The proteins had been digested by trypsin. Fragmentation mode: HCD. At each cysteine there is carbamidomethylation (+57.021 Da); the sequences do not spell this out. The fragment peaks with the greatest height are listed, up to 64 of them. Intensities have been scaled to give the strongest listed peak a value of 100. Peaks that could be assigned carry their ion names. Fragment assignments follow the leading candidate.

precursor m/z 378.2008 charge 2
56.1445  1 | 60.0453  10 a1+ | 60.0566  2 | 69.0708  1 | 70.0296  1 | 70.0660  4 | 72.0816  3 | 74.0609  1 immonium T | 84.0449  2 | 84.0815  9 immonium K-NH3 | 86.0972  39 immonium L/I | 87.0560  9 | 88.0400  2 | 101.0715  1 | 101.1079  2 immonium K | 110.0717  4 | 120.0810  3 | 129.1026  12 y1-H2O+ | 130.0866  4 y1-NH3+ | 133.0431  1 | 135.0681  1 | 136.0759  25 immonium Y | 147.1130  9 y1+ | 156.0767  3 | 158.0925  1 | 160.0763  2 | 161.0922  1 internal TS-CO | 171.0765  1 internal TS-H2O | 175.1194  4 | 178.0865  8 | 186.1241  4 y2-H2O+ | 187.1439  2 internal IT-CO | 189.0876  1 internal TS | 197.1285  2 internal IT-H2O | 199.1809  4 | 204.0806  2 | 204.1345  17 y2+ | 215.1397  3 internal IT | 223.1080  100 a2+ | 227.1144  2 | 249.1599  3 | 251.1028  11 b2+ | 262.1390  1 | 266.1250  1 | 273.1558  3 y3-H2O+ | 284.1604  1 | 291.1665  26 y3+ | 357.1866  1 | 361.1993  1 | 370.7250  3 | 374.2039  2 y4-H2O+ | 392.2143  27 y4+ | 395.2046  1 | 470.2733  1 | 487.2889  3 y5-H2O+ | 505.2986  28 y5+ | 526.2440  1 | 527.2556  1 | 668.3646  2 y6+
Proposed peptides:
#1 SYITSGK (near certain, 99%)
Mods: none
Chemical formula: C33H54N8O12
Monoisotopic mass: 754.3861 Da
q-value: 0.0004
Precursor neutral mass: 754.387 Da
Order not fixed by the main ion series: none